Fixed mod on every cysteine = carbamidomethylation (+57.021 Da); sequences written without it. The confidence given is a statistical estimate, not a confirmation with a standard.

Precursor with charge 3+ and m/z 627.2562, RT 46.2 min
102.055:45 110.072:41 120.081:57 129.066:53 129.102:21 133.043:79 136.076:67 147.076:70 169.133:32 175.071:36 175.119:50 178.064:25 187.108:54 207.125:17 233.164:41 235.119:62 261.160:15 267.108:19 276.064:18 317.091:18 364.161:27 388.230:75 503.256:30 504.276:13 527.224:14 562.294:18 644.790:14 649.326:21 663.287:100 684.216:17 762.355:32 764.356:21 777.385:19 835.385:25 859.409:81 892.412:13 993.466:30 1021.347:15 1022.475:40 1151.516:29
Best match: SSCCPHEYPVCDVNR [99%]
Monoisotopic mass: 1878.7447 Da
Matched intensity: 67%
Bonds covered: 10 of 14
Termini: one end was not made by the enzyme
Ions assigned: y5+ = 663.287; y7+ = 859.409; imm C(cam) = 133.043; y3+ = 388.230; a2+ = 147.076; imm Y = 136.076; int PH = 235.119; y1+ = 175.119; imm E = 102.055; imm H = 110.072; y8+ = 1022.475; b2+ = 175.071; y6+ = 762.355; y4+ = 503.256; y9+ = 1151.516; int PHE = 364.161; int HE = 267.108; int CD = 276.064; b3-H2O+ = 317.091; int PH-CO = 207.125; b8+ = 1021.347; int PHEY = 527.224; y10++ = 644.790

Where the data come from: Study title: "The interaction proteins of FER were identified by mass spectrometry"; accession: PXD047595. Taxonomy: Arabidopsis thaliana. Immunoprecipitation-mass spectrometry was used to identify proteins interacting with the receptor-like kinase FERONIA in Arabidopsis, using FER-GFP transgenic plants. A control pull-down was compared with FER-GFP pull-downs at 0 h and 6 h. Sample conditions: genotype: FER-GFP transgenic; treatment: FER-GFP pull-down. The protein sample was treated with trypsin for digestion. MS/MS on Q Exactive Plus, fragmentation by HCD.